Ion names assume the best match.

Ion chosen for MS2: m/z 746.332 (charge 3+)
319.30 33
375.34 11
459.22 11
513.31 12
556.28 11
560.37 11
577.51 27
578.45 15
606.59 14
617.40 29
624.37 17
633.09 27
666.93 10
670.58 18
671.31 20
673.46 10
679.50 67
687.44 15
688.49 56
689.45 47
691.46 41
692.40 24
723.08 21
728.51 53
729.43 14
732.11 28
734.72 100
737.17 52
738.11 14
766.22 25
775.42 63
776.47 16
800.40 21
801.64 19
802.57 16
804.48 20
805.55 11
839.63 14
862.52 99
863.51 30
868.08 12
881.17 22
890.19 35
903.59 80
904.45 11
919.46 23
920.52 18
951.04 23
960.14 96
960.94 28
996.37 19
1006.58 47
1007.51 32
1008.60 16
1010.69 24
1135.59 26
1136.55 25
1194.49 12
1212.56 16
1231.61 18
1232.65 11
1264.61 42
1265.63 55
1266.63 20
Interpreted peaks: 862.52 is y_9 | 960.14 is b_18^2 | 903.59 is b_17^2 | 679.50 is b_12-H2O^2 | 775.42 is y_8 or b_14^2 | 688.49 is y_7 | 890.19 is y_17^2 | 319.30 is y_3 | 863.51 is y_9 13C | 617.40 is y_6 | 732.11 is b_13^2 | 1010.69 is b_19^2 | 951.04 is b_18-H2O^2 | 671.31 is b_6-H2O | 996.37 is b_9 | 1212.56 is b_11 | 839.63 is y_16^2 | 1194.49 is b_11-H2O | 513.31 is y_10^2 | 868.08 is b_16^2 | 556.28 is b_10^2 | 560.37 is b_5 | 459.22 is b_4
Match: DSQQTESGYDTYSSANALTAK
How sure: 0.99
Alternative assignments: none
Modified residues: none; Monoisotopic mass: 2235.9768 Da; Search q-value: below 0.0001; Observed mass: 2235.974 Da; Order not shown by the fragments: D1-Q4, E6-Y9, A20-K21

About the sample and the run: Species listed for the study: Bathymodiolus thermophilus and Bathymodiolus azoricus. The sample: material: gill tissue. Peptides were generated by digestion with trypsin. Fragment masses are of low resolution, good to about 0.5 m/z.